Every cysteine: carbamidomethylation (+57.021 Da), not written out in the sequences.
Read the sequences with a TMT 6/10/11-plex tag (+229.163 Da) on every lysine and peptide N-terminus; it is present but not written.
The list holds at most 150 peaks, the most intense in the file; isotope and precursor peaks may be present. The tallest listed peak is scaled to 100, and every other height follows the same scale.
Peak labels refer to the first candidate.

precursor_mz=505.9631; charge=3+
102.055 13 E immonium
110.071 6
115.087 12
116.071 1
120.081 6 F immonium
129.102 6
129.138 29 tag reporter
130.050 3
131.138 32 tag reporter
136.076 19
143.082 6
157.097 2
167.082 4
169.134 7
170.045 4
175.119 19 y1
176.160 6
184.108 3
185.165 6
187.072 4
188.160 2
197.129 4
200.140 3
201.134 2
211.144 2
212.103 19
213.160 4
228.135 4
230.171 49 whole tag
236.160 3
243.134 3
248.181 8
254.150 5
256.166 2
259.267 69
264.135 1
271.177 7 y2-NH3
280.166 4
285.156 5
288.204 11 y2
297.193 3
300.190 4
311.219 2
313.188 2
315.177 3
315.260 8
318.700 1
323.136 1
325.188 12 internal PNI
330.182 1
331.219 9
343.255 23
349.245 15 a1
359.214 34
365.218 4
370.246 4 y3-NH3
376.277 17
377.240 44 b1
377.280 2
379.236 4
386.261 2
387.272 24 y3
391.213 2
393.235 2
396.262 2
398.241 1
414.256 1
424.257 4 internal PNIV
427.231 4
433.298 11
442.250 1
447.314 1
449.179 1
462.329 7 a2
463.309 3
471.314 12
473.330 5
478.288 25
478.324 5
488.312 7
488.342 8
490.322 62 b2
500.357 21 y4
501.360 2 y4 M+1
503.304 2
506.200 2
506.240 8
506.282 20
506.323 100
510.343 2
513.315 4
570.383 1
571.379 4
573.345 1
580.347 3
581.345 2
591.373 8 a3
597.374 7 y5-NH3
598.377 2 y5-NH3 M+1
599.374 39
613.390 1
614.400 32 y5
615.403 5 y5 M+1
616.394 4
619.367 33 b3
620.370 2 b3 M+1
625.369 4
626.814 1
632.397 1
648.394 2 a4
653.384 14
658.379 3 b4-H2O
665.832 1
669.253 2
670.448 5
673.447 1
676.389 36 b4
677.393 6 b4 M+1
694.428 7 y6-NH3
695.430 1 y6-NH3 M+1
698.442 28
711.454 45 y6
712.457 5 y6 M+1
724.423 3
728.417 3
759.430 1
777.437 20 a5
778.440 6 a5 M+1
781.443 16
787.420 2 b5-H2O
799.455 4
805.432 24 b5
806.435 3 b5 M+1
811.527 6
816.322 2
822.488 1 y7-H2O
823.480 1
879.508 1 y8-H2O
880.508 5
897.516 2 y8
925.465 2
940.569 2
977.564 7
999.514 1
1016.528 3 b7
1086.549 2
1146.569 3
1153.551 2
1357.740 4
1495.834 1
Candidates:
1) FLEGEPNIVIR	0.99
Modifications: only the fixed ones | Molecular formula: C67[13C]4H115N16[15N]O19 | Calculated mass: 1514.8660 Da | Cleavages seen: 10 of 10 | Source protein: UPF0702 transmembrane protein YetF (yetF, O31533) | Neutral mass: 1514.867 Da

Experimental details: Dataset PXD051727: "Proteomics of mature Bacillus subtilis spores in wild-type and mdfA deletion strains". Species: Bacillus subtilis PY79. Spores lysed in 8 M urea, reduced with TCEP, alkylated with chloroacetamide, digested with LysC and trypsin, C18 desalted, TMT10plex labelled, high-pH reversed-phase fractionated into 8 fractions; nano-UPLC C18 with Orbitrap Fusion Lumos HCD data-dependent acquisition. Experimental condition: strain: PY79; material: mature spores; extract: high pH reversed-phase peptide fraction; fraction: 4. The protease used was trypsin.